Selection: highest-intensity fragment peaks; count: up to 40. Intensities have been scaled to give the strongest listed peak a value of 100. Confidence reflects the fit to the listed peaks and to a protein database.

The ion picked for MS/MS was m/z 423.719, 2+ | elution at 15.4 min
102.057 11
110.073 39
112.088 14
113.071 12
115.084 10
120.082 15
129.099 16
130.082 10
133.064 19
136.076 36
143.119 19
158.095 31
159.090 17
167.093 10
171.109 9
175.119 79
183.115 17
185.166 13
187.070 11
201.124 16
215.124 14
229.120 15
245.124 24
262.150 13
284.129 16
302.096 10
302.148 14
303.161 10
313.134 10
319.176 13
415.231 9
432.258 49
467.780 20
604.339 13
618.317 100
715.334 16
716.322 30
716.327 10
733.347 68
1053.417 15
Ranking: {"IDGELGSR": "firm, 99%"}
Mods: none | Explained intensity: 59% | Backbone bonds with an ion: 6 of 7 | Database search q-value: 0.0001 | Taxon: Corynebacterium glutamicum | Measured neutral mass: 845.423 Da
Peak annotations: immonium R-NH3 (112.088), y1-NH3 (158.095), y1 (175.119), internal GE (187.070), a2 (201.124), b2 (229.120), y2-NH3 (245.124), y2 (262.150), internal DGE (302.096), y3-NH3 (302.148), y3 (319.176), y4-NH3 (415.231), y4 (432.258), y6 (618.317), y7-H2O (715.334), y7-NH3 (716.322), y7 (733.347)

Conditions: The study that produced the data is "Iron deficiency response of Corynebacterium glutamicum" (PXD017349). The sample is from Corynebacterium glutamicum ATCC 13032. Experimental condition: strain: ATCC 13032; genotype: wild type; material: cells; medium: glucose minimal medium; time: late exponential phase; treatment: regular iron; dose: 36 µM iron. The peptides come from proteins digested with trypsin. MS/MS acquired on TripleTOF 6600.